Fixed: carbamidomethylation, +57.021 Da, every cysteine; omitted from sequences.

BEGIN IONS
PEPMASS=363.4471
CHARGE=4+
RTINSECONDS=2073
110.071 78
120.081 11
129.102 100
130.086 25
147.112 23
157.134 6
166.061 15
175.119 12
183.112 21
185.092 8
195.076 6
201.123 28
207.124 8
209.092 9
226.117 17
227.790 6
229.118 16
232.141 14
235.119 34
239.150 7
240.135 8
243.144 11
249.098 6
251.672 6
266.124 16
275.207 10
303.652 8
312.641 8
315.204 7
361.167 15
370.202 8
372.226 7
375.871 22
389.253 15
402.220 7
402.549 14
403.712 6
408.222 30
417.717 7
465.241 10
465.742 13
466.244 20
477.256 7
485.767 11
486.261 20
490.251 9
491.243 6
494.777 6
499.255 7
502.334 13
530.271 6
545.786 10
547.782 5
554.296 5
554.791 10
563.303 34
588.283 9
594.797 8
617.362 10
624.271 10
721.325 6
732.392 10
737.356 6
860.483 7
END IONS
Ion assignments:
* 147.112 = y1
* 275.207 = y2
* 389.253 = y3
* 502.334 = y4
* 251.672 = y4++
* 617.362 = y5
* 732.392 = y6
* 860.483 = y7
* 494.777 = y8++
* 563.303 = y9++
* 375.871 = y9+++
* 408.222 = y10+++
* 229.118 = b2
* 129.102 = y1-H2O
* 130.086 = y1-NH3
* 372.226 = y3-NH3
* 485.767 = y8-H2O++
* 486.261 = y8-NH3++
* 554.296 = y9-H2O++
* 554.791 = y9-NH3++
* 201.123 = a2
* 207.124 = PH-CO internal
* 235.119 = PH internal
* 243.144 = NK internal
* 266.124 = HQ internal
* 721.325 = PHQKDD internal
* 110.071 = Imm-H
Potential peptides:
  LDPHQKDDINKK	very strong, 99%
PTMs: none | Chemical formula: C62H103N19O21 | Theoretical neutral mass: 1449.7576 Da | Precursor mass error: +1.2 ppm | Explained intensity: 61% | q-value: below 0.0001 | Protein's organism: Mus musculus | Order not shown by the fragments: L1-D2

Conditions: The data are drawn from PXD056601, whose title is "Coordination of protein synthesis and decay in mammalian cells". Taxonomy: Mus musculus. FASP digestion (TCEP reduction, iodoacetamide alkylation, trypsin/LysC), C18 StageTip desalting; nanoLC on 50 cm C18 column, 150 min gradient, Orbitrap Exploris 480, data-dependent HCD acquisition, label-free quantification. Enzyme used for proteolysis: trypsin. The measurements used Orbitrap Exploris 480 as the mass spectrometer and HCD for fragmentation.